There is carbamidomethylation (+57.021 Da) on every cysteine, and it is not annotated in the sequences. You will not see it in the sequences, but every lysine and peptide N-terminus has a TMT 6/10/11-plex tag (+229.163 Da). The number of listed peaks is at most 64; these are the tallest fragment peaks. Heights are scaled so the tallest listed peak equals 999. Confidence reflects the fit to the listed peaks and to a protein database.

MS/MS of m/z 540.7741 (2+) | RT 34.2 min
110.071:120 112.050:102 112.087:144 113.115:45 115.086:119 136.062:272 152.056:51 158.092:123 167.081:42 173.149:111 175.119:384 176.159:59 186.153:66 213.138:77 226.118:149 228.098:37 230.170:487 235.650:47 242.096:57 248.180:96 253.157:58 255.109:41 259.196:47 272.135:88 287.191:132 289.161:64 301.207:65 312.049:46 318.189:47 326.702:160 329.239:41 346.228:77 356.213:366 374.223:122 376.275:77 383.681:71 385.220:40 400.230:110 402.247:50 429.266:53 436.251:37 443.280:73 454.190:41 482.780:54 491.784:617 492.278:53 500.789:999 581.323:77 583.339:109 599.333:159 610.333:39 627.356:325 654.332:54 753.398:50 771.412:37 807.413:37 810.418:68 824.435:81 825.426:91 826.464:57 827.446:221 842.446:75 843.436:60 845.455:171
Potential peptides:
1. GS[+79.9663]PQINR 0.99
Modified residues: phosphorylation on S2 | Chemical formula: C39[13C]4H75N13[15N]O16P | Calculated monoisotopic mass: 1079.5328 Da | Explained intensity: 38% | Bonds covered: 5 of 6 | Protein match: Transmembrane and coiled-coil domains protein 1 (TMCC1, O94876) | Organism: Homo sapiens
Annotated peaks: 175.119 = y1, 289.161 = y2, 402.247 = y3, 627.356 = y5, 287.191 = b1, 454.190 = b2, 158.092 = y1-NH3, 272.135 = y2-NH3, 385.220 = y3-NH3, 610.333 = y5-NH3, 356.213 = b2-H3PO4, 581.323 = b4-H3PO4, 259.196 = a1, 491.784 = precursor-H3PO4^2, 112.087 = immonium R-NH3, 230.170 = whole tag

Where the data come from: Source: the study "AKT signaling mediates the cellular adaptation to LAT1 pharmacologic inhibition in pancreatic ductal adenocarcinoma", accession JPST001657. Sample from Homo sapiens. The digesting enzyme was trypsin. Note that the instrument was Q Exactive.